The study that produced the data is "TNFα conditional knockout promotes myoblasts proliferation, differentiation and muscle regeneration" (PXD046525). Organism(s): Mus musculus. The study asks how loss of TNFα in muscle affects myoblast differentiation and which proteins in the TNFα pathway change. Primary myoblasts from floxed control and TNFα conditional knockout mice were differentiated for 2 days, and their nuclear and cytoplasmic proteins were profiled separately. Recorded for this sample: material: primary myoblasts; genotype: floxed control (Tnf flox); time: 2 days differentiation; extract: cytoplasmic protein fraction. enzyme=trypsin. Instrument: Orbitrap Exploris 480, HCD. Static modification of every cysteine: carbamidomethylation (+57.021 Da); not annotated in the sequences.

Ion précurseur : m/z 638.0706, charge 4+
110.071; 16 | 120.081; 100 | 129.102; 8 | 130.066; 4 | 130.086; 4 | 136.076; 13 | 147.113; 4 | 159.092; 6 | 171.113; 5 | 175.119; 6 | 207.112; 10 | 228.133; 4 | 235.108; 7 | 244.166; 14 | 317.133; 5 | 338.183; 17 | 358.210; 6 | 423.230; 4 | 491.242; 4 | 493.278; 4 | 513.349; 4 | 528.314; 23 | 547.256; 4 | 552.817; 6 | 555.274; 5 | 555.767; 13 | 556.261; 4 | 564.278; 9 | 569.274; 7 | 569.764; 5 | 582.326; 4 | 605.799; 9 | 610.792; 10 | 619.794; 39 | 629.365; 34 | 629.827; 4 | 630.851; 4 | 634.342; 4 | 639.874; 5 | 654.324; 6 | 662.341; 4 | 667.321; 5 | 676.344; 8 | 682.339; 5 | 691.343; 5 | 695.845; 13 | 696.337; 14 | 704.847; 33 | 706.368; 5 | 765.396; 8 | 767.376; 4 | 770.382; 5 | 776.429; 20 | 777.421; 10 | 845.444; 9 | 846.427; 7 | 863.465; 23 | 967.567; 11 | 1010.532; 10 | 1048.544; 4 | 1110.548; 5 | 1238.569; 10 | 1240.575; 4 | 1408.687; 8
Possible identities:
1) TPGTWSHITEQIGMFSFTGLNPK: 99%
Elemental formula: C116H173N29O34S | Theoretical neutral mass: 2548.2420 Da | Precursor error: +4.4 ppm | Backbone bonds with an ion: 13 of 22 | Taxon: Mus musculus
Peak identities: 147.113: y1, 244.166: y2, 358.210: y3, 528.314: y5, 629.365: y6, 776.429: y7, 863.465: y8, 1010.532: y9, 491.242: b9^2, 555.767: b10^2, 1238.569: b11, 619.794: b11^2, 676.344: b12^2, 1408.687: b13, 704.847: b13^2, 129.102: y1-H2O, 130.086: y1-NH3, 845.444: y8-H2O, 846.427: y8-NH3, 423.230: y8-H2O^2, 610.792: b11-H2O^2, 695.845: b13-H2O^2, 696.337: b13-NH3^2, 171.113: a2, 228.133: a3, 207.112: internal FS-CO, 235.108: internal FS, 338.183: internal SHI, 110.071: imm. H, 120.081: imm. F, 159.092: imm. W